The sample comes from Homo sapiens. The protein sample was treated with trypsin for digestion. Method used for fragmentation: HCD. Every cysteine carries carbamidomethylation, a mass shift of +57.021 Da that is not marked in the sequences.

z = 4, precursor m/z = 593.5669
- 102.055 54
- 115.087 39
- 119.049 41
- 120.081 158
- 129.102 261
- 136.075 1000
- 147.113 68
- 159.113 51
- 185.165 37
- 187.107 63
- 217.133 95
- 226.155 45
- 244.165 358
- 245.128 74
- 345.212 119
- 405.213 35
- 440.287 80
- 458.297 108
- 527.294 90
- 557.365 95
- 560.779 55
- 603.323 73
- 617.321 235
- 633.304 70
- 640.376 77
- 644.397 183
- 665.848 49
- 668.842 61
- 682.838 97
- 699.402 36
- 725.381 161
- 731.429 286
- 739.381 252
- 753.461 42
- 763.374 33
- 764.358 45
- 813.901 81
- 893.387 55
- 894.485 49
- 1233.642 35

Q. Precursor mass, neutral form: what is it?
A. 2370.238 Da; that is (m/z − 1.00728) times 4.

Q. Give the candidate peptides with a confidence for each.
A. {"KFETEEEKVLPFYSSVLTPK": "99%"}

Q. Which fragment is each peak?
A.
102.055 immonium E
120.081 immonium F
129.102 y1-H2O+
136.075 immonium Y
147.113 y1+
159.113 int SV-CO
187.107 int SV
217.133 int PF-CO
226.155 y2-H2O+
244.165 y2+
245.128 int PF
345.212 y3+
405.213 b3+
440.287 y4-H2O+
458.297 y4+
557.365 y5+
560.779 b9++
617.321 b10++
644.397 y6+
665.848 b11++
731.429 y7+
739.381 b12++
893.387 b7+
894.485 y8+
1233.642 b10+

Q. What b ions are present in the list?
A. b3, b7, b9, b10, b11 and b12.